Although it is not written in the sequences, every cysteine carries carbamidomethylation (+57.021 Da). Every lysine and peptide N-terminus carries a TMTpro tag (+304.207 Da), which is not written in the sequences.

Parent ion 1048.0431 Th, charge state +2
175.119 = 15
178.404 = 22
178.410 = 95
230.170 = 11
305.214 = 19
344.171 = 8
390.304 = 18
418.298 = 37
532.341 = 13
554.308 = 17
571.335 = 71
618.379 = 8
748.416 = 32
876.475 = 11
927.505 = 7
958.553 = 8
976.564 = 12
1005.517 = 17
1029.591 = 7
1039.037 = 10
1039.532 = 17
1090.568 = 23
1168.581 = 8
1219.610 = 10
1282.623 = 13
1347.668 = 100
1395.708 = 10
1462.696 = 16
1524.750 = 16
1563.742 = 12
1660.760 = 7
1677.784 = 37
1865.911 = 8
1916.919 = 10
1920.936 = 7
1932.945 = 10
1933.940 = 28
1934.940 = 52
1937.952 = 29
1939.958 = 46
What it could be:
  INTDGAEYNIEPLWR (confidence 0.99)
Modifications: only the fixed ones
Theoretical neutral mass: 2094.0707 Da
Mass error: +0.5 ppm
Bond coverage: 11 of 14
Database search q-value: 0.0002
From protein: Disintegrin and metalloproteinase domain-containing protein 17 (ADAM17, P78536)
Residues whose order the peaks leave open: G5-A6, P12-W14
Matched peaks: 175.12 = y1; 305.21 = tag ion; 344.17 = y2-NH3; 390.30 = a1; 418.30 = b1; 532.34 = b2; 554.31 = y4-NH3; 571.34 = y4; 748.42 = b4; 876.48 = b6; 927.51 = y7; 1005.52 = b7; 1039.04 = precursor-H2O²⁺; 1039.53 = precursor-NH3²⁺; 1090.57 = y8; 1168.58 = b8; 1219.61 = y9; 1282.62 = b9; 1347.67 = y11; 1395.71 = b10; 1462.70 = y12; 1524.75 = b11; 1563.74 = y13; 1660.76 = y14-NH3; 1677.78 = y14

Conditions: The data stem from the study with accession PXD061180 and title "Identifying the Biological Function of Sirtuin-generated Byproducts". Species of origin: Homo sapiens. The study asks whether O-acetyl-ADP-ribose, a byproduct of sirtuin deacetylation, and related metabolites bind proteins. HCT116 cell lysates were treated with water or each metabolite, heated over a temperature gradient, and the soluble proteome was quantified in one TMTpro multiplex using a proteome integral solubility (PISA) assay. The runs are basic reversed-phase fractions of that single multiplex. Sample conditions: strain: HCT116; material: cell lysate; extract: soluble fraction after 48-58 °C heat gradient; multiplexed treatments: water control, O-acetyl-ADP-ribose, ADP-ribose, nicotinamide, NAD, AMP (1 mM each). The enzyme used for digestion was trypsin. Run on Orbitrap Fusion Lumos, fragmented with HCD.